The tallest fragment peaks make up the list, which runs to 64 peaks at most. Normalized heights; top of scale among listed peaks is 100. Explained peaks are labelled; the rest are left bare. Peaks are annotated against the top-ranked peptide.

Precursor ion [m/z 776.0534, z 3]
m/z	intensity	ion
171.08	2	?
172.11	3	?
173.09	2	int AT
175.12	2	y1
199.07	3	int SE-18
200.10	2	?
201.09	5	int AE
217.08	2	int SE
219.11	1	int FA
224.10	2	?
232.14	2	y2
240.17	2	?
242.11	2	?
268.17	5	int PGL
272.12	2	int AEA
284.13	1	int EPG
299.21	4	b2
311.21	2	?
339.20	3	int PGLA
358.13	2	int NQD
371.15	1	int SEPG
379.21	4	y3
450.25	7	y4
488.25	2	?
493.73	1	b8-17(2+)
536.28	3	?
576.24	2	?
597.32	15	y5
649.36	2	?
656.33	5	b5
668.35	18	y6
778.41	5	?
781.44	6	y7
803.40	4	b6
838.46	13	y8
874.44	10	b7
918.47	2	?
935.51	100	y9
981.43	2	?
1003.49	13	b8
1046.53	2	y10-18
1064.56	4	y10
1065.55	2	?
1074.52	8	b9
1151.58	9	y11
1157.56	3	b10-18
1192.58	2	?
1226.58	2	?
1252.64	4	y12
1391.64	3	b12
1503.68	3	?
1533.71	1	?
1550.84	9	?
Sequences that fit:
1. [Carbamidomethyl]-IKNQDFAEATSEPGLAFAFGR - 60%
2. IK[Carbamidomethyl]NQDFAEATSEPGLAFAFGR - 10%
Too few site-determining ions to place the modification firmly.
Observed mass: 2325.138 Da

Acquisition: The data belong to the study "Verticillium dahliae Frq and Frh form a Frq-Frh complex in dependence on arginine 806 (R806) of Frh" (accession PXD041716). The sample was prepared from Verticillium dahliae JR2. Sample conditions: strain: JR2; material: mycelium; medium: simulated xylem medium; time: 2 days; extract: GFP pull-down eluate. Digestion of the proteins employed trypsin. MS/MS acquired on Q Exactive HF. Fragment peaks have been charge-reduced to 1+ wherever their charge could be determined.